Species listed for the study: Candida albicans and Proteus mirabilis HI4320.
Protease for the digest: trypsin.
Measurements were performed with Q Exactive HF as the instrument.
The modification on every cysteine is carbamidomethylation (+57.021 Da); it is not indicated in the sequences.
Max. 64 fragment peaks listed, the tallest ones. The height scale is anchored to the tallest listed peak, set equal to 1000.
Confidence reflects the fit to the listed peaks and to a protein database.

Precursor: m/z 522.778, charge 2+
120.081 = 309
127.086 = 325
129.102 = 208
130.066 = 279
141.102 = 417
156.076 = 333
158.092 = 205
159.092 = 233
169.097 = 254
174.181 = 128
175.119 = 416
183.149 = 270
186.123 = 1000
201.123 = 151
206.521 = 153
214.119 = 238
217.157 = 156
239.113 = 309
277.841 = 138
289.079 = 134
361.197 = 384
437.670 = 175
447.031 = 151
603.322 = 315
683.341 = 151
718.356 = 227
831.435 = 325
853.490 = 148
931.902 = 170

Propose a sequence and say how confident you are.
1. NVLDIEWR - 99%

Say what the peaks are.
  186.123 a2
  175.119 y1
  361.197 y2
  831.435 y6
  603.322 y4
  214.119 b2
  159.092 Imm-W
  718.356 y5
  158.092 y1-NH3

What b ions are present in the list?
b2.

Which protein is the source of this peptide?
Cell division protein FtsL (ftsL, B4F118, Proteus mirabilis), residues 59 to 66.